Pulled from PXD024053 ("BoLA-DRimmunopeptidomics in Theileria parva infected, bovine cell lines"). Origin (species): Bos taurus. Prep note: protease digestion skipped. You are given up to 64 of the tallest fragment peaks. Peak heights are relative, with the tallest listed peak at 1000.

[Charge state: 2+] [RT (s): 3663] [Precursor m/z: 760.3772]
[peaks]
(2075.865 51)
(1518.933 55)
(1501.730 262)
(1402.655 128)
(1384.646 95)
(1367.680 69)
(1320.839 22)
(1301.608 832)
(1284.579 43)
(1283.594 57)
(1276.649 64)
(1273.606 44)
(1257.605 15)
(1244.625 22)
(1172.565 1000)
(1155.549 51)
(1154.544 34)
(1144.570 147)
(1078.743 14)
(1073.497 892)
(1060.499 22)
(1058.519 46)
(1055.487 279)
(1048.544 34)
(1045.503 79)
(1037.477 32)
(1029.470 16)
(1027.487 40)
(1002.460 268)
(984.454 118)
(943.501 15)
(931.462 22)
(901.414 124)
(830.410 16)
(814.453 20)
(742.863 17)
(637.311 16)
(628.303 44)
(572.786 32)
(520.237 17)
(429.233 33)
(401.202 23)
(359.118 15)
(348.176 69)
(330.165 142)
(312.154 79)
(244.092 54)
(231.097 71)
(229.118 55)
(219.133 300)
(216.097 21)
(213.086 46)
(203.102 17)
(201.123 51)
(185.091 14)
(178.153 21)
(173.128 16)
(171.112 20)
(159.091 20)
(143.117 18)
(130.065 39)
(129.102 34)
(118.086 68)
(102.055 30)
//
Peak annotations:
m/z 102.055: imm. E
m/z 118.086: y1
m/z 143.117: internal AV-CO
m/z 159.091: imm. W
m/z 171.112: internal AV
m/z 201.123: y2-H2O
m/z 203.102: internal ET-CO
m/z 213.086: internal ET-H2O
m/z 216.097: a2
m/z 219.133: y2
m/z 229.118: internal DL
m/z 231.097: internal ET
m/z 244.092: b2
m/z 330.165: y3-H2O
m/z 348.176: y3
m/z 359.118: b3
m/z 401.202: internal TAVE
m/z 429.233: y4-H2O
m/z 628.303: b5
m/z 901.414: b7
m/z 984.454: b8-H2O
m/z 1002.460: b8
m/z 1045.503: a9
m/z 1048.544: y9
m/z 1055.487: b9-H2O
m/z 1073.497: b9
m/z 1144.570: a10
m/z 1155.549: b10-NH3
m/z 1172.565: b10
m/z 1273.606: a11
m/z 1276.649: y11
m/z 1283.594: b11-H2O
m/z 1284.579: b11-NH3
m/z 1301.608: b11
m/z 1384.646: b12-H2O
m/z 1402.655: b12
Top candidate: NEDLRSWTAVETV
Posterior probability: 0.99
Molecular formula: C65H102N18O24; Mass error: +5.5 ppm; Intensity explained: 84%